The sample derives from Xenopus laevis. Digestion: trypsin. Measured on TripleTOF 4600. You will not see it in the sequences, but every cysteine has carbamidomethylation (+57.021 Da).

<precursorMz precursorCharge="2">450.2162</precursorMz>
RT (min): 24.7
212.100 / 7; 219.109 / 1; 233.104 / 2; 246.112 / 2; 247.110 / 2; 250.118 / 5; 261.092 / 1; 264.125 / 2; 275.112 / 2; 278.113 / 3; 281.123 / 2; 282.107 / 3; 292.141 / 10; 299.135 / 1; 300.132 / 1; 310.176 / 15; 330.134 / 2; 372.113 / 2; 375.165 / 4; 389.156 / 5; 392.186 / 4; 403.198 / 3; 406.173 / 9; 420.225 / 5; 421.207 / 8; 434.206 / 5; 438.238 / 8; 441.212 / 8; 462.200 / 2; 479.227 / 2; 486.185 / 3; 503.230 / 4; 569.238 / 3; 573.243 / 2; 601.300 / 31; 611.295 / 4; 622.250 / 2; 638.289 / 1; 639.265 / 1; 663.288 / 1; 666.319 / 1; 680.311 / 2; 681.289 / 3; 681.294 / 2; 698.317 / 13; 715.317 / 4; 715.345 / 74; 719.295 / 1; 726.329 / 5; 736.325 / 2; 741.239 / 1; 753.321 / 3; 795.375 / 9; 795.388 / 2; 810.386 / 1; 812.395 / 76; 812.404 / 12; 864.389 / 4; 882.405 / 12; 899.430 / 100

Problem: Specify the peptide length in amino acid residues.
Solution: 7 residues long.

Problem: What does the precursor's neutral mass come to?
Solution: It comes to 898.418 Da, via (m/z − 1.00728) × 2.

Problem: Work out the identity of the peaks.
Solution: int NY-CO 250.118 | int NY 278.113 | b3-H2O 281.123 | b3-NH3 282.107 | b3 299.135 | y2 310.176 | int PNY 375.165 | int NYQ 406.173 | y3-H2O 420.225 | y3-NH3 421.207 | a4 434.206 | y3 438.238 | p-H2O^2 441.212 | b4 462.200 | int PNYQ 503.230 | int NYQY 569.238 | y4 601.300 | y5-NH3 698.317 | y5 715.345 | b6 753.321 | y6-NH3 795.375 | y6 812.395 | p 899.430

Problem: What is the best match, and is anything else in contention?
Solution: SPNYQYK, probability 0.99